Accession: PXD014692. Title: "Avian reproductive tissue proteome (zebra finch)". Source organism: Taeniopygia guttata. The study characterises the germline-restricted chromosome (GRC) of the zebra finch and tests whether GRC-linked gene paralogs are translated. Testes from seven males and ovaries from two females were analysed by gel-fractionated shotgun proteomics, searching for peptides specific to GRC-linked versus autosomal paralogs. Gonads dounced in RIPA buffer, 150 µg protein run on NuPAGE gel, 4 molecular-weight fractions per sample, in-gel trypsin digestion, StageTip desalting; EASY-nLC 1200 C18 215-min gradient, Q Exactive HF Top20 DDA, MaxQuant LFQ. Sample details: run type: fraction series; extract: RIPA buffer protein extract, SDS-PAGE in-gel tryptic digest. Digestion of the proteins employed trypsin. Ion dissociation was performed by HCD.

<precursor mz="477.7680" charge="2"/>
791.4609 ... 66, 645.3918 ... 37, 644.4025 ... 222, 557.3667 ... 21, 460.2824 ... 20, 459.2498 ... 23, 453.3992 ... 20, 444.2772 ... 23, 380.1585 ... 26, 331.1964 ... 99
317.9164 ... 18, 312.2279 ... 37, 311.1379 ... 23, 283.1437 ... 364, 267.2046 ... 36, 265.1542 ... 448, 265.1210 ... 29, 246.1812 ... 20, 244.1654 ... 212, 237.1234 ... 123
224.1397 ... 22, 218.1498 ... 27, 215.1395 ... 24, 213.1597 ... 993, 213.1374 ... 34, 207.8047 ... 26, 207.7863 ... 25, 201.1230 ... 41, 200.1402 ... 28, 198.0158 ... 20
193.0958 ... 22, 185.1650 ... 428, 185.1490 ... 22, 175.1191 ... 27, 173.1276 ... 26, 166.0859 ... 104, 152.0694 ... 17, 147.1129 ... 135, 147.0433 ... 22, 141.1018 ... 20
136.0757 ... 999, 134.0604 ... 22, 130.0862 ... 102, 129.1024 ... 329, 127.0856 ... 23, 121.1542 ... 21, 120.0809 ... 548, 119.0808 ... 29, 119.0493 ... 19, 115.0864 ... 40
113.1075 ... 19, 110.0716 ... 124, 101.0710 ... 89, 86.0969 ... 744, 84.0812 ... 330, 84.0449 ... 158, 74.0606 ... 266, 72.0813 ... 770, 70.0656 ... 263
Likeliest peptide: YFSILSPK
Assignment confidence: 99%
Calculated monoisotopic mass: 953.5222 Da | Error: -0.8 ppm | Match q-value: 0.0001 | Precursor neutral mass: 953.521 Da
Peak identities:
mz,ion
136.0757,imm Y
86.0969,imm L/I
120.0809,imm F
283.1437,a2+
84.0812,imm K-NH3
129.1024,y1-H2O+
70.0656,imm P
644.4025,y6+
244.1654,y2+
147.1129,y1+
130.0862,y1-NH3+
331.1964,y3+
791.4609,y7+
201.1230,internal SI
173.1276,internal SI-CO
380.1585,b3-H2O+
311.1379,b2+
444.2772,y4+
557.3667,y5+